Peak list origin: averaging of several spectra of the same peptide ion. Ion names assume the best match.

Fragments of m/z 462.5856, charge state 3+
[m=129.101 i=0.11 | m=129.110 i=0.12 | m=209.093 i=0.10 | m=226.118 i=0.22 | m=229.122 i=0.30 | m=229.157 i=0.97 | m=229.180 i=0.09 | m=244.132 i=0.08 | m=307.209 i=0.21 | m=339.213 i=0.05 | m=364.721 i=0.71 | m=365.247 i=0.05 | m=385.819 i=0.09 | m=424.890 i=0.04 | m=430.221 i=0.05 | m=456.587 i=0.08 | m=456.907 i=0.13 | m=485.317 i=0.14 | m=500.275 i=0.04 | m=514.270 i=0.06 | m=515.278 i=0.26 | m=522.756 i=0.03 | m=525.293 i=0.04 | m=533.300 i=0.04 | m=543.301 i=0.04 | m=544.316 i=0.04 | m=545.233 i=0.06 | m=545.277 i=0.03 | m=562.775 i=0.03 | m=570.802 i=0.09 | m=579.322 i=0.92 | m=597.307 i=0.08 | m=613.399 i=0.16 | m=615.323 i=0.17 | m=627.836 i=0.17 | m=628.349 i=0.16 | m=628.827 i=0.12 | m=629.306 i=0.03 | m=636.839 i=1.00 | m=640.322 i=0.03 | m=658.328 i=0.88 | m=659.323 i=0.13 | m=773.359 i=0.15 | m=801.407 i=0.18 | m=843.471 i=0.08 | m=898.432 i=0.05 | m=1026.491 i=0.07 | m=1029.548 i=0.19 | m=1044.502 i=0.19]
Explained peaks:
* 226.118 = internal QP
* 229.122 = b2
* 229.157 = y2
* 244.132 = internal DK
* 307.209 = y5²⁺
* 339.213 = b3-H2O
* 364.721 = y6²⁺
* 424.890 = y10³⁺
* 430.221 = internal DKW
* 456.587 = prec-H2O³⁺
* 485.317 = y4
* 515.278 = b8²⁺
* 525.293 = b4-H2O
* 543.301 = b4
* 570.802 = b9-NH3²⁺
* 627.836 = b10²⁺
* 636.839 = y10²⁺
* 640.322 = b5-H2O
* 658.328 = b5
* 659.323 = b5 13C
* 773.359 = b6
* 843.471 = y7
* 1029.548 = b8
Matches:
1) LDKWDDKKQPL	very strong, 99%
Molecular formula: C63H100N16O19
Calculated monoisotopic mass: 1384.7351 Da
Cleavages seen: 9 of 10

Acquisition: Sample from Zea mays. Precursors were fragmented using CID.